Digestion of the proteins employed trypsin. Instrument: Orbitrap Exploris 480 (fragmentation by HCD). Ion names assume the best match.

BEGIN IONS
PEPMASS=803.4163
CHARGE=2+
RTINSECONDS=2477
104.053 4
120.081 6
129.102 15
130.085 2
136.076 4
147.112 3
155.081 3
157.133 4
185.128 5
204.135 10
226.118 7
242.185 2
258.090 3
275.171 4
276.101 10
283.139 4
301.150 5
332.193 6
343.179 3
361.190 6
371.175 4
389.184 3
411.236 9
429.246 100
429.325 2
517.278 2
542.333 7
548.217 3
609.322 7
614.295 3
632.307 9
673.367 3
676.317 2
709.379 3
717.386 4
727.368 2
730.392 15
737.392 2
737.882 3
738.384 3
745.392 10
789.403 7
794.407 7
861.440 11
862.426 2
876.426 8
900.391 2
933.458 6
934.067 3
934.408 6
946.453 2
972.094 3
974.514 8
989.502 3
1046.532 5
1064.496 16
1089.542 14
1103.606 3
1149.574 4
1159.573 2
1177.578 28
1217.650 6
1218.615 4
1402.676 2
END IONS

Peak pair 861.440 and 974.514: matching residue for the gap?
Measured gap 113.074 versus residue mass 113.084: a match to leucine or isoleucine (L/I).

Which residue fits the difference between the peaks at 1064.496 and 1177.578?
The step is 113.082; leucine or isoleucine (L/I) has residue mass 113.084 and matches it.

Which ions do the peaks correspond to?
y1 +K 147.11
y2 +G 204.14
y3 +A 275.17
y4 +G 332.19
y5 +P 429.25
y6 +I 542.33
y7 +M 673.37
y8 +G 730.39
y9 +M 861.44
y10 +L 974.51
y11 +D 1089.54
y12 +K 1217.65
y12++ 609.32
y14++ +SL 709.38
y15++ +G 737.88
b3 +MGS 276.10
b4 +L 389.18
b5 +K 517.28
b6 +D 632.31
b7 +L 745.39
b8 +M 876.43
b9 +G 933.46
b10 +M 1064.50
b11 +I 1177.58
b14 +PGA 1402.68
y1-H2O 129.10
y1-NH3 130.09
b3-H2O 258.09
b4-H2O 371.18
b6-H2O 614.30
b7-H2O 727.37
b11-H2O 1159.57
a4 361.19
prec-H2O++ 794.41
int PG 155.08
int PGA 226.12
int LK 242.19
int PGAG 283.14
imm(M) 104.05
y15++ isotope 738.38

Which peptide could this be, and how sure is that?
1. MGSLKDLMGMIPGAGK: 0.99

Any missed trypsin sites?
Yes: after K5 (1 in all).

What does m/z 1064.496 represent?
The ion observed at m/z 1064.496 is b10. It represents the first 10 residues (MGSLKDLMGM), charge 1+.